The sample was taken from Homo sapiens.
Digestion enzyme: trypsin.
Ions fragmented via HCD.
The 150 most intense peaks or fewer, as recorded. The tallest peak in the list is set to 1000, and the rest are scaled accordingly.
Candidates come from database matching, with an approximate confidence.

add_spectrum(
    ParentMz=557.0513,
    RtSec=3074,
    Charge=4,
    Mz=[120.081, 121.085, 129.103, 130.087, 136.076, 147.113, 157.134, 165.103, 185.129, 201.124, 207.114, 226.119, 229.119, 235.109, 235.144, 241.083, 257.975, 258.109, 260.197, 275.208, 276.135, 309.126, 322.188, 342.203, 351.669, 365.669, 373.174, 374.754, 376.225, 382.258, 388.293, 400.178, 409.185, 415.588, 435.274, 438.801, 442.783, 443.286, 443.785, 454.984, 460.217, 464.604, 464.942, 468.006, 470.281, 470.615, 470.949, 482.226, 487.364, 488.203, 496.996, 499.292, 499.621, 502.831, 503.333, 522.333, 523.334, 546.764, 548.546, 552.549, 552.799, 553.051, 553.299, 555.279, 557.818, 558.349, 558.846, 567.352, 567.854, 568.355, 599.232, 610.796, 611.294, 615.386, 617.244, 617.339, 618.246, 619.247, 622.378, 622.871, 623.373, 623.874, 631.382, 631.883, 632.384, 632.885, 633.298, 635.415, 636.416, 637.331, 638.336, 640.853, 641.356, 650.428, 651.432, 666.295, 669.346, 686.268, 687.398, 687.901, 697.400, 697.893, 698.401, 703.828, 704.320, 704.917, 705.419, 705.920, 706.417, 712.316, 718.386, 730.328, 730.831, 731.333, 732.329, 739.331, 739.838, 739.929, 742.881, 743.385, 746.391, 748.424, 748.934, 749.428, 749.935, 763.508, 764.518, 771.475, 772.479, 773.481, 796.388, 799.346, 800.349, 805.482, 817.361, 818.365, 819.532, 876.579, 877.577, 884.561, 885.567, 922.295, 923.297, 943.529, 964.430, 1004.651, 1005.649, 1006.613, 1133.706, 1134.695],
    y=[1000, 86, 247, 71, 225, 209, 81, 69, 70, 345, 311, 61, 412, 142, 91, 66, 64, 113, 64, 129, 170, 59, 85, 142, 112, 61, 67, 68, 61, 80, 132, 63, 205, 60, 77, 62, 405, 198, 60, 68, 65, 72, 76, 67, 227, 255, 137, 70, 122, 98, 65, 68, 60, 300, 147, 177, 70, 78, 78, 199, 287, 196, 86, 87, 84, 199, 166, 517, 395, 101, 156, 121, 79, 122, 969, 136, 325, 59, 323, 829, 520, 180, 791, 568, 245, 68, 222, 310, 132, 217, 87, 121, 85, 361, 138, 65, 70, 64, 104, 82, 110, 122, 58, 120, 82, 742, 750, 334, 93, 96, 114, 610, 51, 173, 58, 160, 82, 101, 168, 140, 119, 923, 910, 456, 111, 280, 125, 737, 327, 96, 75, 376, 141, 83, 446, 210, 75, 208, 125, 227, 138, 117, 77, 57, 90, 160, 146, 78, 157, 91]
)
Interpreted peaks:
120.08  F immonium
121.09  F immonium isotope
129.10  y1-H2O
130.09  y1-NH3
136.08  Y immonium
147.11  y1
157.13  AI-CO internal
185.13  AI internal
201.12  LS internal
207.11  SF-CO internal
226.12  b2-H2O
235.11  SF internal
258.11  QE internal
275.21  y2
276.14  FQ internal
309.13  b5^2
365.67  b6^2
373.17  b3
376.23  IYV internal
382.26  y6^2
388.29  y3
400.18  b7-H2O^2
409.19  b7^2
438.80  y7^2
470.28  y12^3
470.62  y12^3 isotope
470.95  y12^3 2nd isotope
487.36  y4
488.20  b4
499.29  y13^3
502.83  y9^2
503.33  y9^2 isotope
552.55  parent-H2O^4
552.80  parent-NH3^4
553.05  parent-NH3^4 isotope
553.30  parent-NH3^4 2nd isotope
567.35  y10^2
567.85  y10^2 isotope
568.36  y10^2 2nd isotope
599.23  b5-H2O
617.24  b5
618.25  b5 isotope
619.25  b5 2nd isotope
622.38  y11-H2O^2
622.87  y11-NH3^2
623.37  y11-NH3^2 isotope
623.87  y11-NH3^2 2nd isotope
631.38  y11^2
631.88  y11^2 isotope
632.38  y11^2 2nd isotope
632.89  y11^2 3rd isotope
650.43  y5
651.43  y5 isotope
666.30  b12-H2O^2
704.92  y12^2
705.42  y12^2 isotope
705.92  y12^2 2nd isotope
706.42  y12^2 3rd isotope
712.32  b6-H2O
730.33  b6
731.33  b6 isotope
763.51  y6
764.52  y6 isotope
799.35  b7-H2O
800.35  b7-H2O isotope
817.36  b7
818.37  b7 isotope
964.43  b8
1004.65  y9
1005.65  y9 isotope
1133.71  y10
Suggested sequence: DKEDELSFQEGAIIYVIKK [99%]
Chemical formula: C101H161N23O33 | Theoretical neutral mass: 2224.1627 Da | Share of listed intensity explained: 60% | Backbone bonds with an ion: 15 of 18 | Protein match: Abl interactor 2 (ABI2, Q9NYB9) | Protein positions: 465-483 | Taxon: Homo sapiens